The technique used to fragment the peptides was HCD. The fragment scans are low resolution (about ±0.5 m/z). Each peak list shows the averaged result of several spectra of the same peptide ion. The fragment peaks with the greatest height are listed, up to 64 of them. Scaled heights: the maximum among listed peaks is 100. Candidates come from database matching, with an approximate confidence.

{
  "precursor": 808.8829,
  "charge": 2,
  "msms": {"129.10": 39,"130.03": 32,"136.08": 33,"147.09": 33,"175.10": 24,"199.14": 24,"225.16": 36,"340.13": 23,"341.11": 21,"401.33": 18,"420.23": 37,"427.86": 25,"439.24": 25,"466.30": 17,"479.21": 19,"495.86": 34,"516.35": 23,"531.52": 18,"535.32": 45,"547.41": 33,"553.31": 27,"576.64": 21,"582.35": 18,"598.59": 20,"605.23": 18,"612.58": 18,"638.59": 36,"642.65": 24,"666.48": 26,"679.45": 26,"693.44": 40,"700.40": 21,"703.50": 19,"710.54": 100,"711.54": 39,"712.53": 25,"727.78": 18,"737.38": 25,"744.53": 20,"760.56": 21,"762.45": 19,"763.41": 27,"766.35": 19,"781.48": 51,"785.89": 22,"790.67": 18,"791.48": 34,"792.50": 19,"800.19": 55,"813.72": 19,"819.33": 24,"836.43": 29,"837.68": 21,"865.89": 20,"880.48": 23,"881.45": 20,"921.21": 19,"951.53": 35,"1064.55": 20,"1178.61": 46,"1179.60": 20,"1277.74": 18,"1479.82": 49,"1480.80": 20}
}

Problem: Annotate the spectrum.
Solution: {"y1+": 147.09, "y4+": 420.23, "y5+": 535.32, "y7+": 781.48, "y8+": 880.48, "y9+": 951.53, "y11+": 1178.61, "y12+": 1277.74, "y14+": 1479.82, "b2+": 225.16, "b3+": 340.13, "b4+": 439.24, "b5+": 553.31, "b6+": 666.48, "b7+": 737.38, "b8+": 836.43, "y1-H2O+": 129.10, "y7-H2O+": 763.41, "y10+ or b10-H2O+": 1064.55, "prec-H2O++": 800.19, "y14+ isotope": 1480.80}

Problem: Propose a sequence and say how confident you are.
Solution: HSDVNLAVMDDSSVK (0.99)

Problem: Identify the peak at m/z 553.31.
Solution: Ion: b5+. m/z: 553.31. Corresponds to the first 5 residues (HSDVN), charge 1+.

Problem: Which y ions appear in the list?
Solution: y1, y4, y5, y7, y8, y9, y11, y12 and y14.

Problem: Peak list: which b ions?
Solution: b2, b3, b4, b5, b6, b7 and b8.